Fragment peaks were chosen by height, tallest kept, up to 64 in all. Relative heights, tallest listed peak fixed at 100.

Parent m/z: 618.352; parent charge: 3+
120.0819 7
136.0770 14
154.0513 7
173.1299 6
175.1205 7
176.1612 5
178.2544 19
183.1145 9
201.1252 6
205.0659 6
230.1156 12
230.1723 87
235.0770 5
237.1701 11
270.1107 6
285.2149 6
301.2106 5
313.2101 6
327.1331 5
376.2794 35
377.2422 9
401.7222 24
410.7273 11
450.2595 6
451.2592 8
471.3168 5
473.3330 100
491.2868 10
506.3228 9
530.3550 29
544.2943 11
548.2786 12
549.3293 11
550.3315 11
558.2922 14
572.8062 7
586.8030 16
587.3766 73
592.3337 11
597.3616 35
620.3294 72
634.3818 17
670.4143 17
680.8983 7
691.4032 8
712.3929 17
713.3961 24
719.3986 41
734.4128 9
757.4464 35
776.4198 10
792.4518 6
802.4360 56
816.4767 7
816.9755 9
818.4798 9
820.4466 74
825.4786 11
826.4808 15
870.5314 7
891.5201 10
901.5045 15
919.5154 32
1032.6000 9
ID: [TMT6plex]-FGGEVTVLSM[Oxidation]GGPK[TMT6plex]
Chance of being right: 99%
PTMs: a TMT 6/10/11-plex tag on the N-terminus, oxidation on M10 and a TMT 6/10/11-plex tag on K14 | Chemical formula: C77[13C]8H139N17[15N]2O24S | Theoretical neutral mass: 1852.0170 Da | Bonds covered: 12 of 13 | Protein: Electron transfer flavoprotein subunit beta (Dhaf_4535, B8FWN8) | Species: Desulfitobacterium hafniense | Measured neutral mass: 1852.034 Da
Annotation:
- y2+, 473.33
- cleaved tag, 230.17
- b6+, 820.45
- y4+, 587.38
- b4+, 620.33
- b6-H2O+, 802.44
- b5+, 719.40
- y1+, 376.28
- y6-CH4SO+, 757.45
- b7+, 919.52
- y3+, 530.36
- y5-CH4SO+, 670.41
- b7-H2O+, 901.50
- y2++, 237.17
- a4+, 592.33
- a7+, 891.52
- b3+, 491.29
- b1+, 377.24
- b8+, 1032.60
- internal VT-H2O, 183.11
- y5+, 734.41
- a5+, 691.40
- imm F, 120.08
- y7-CH4SO+, 870.53
- internal VT-CO, 173.13
- a6+, 792.45
- internal M[Oxidation]G, 205.07
- internal VT, 201.13
- internal SM[Oxidation], 235.08

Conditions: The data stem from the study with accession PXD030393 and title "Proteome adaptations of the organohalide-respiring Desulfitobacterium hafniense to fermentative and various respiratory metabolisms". Sample species: Desulfitobacterium hafniense DCB-2. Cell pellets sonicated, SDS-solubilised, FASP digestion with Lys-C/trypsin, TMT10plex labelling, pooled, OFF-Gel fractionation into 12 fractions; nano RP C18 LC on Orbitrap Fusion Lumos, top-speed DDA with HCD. The sample: strain: DCB-2; material: cells; extract: OFF-Gel peptide fraction; fraction: 06. Digestion enzyme: trypsin. Note that the data were acquired on Orbitrap Fusion Lumos with HCD fragmentation.